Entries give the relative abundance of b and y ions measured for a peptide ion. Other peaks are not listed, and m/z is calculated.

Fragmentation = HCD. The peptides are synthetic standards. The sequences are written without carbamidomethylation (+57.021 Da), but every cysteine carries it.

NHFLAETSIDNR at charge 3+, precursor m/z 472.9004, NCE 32
175.119	118	y1
252.109	481	b2
259.140	53	y4++
289.162	999	y2
292.153	13	b5++
302.656	22	y5++
353.180	16	y6++
356.674	12	b6++
399.178	533	b3
404.189	868	y3
407.198	16	b7++
512.262	449	b4
517.273	540	y4
583.296	464	y10++
583.299	464	b5
604.305	656	y5
705.353	277	y6
712.341	240	b6
813.389	27	b7
834.395	39	y7
900.421	12	b8
905.432	7	y8

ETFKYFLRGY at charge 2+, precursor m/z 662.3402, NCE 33
182.081	12	y1
231.098	75	b2
239.103	15	y2
395.204	71	y3
465.242	27	b7++
473.761	113	y7++
506.261	12	b4
508.288	112	y4
543.293	18	b8++
547.295	88	y8++
571.803	41	b9++
597.819	67	y9++
655.356	501	y5
669.324	33	b5
816.393	11	b6
818.420	999	y6
929.477	20	b7
946.515	276	y7
1093.583	122	y8
1194.631	7	y9

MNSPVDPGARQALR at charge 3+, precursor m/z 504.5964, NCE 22
175.119	15	y1
246.091	313	b2
333.123	164	b3
434.759	999	y8++
492.273	71	y9++
529.244	5	b5
541.807	97	y10++
590.333	800	y11++
633.849	990	y12++
644.271	81	b6
690.871	365	y13++

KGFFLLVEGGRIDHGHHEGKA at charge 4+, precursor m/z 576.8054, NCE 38
186.124	506	b2
218.150	249	y2
271.140	224	y5++
275.171	357	y3
333.192	303	b3
339.670	131	y6++
368.180	76	y7++
404.214	369	y4
436.710	251	y8++
480.261	549	b4
533.598	90	y15+++
541.273	855	y5
593.345	999	b5
678.332	217	y6
685.837	418	y13++
716.901	276	b13++
735.353	210	y7
750.359	822	y14++
799.893	722	y15++
856.435	664	y16++
872.412	456	y8
912.977	207	y17++

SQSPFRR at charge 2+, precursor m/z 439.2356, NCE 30
175.119	897	y1
216.098	999	b2
288.174	411	y4++
303.130	307	b3
331.220	25	y2
331.690	381	y5++
395.720	191	y6++
575.341	404	y4
662.373	385	y5
703.352	342	b6

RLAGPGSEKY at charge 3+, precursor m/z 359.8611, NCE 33
182.081	108	y1
270.192	155	b2
310.176	131	y2
340.666	33	y6++
341.230	141	b3
398.251	999	b4
526.251	36	y4
552.325	38	b6
583.272	99	y5

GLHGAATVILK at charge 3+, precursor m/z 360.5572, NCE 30
147.113	854	y1
171.113	37	b2
187.144	59	y3++
218.619	6	b5++
236.678	31	y4++
260.197	999	y2
287.202	7	y5++
304.661	26	b7++
308.172	258	b3
365.193	198	b4
373.281	748	y3
436.230	362	b5
472.349	343	y4
507.267	435	b6
573.397	76	y5
608.315	265	b7
707.383	23	b8

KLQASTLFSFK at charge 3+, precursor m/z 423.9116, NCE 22
147.113	119	y1
264.644	160	y4++
294.181	132	y2
370.245	48	b3
381.213	321	y3
441.282	81	b4
528.282	999	y4
562.311	304	b10++
629.362	427	b6
641.366	239	y5
742.413	237	y6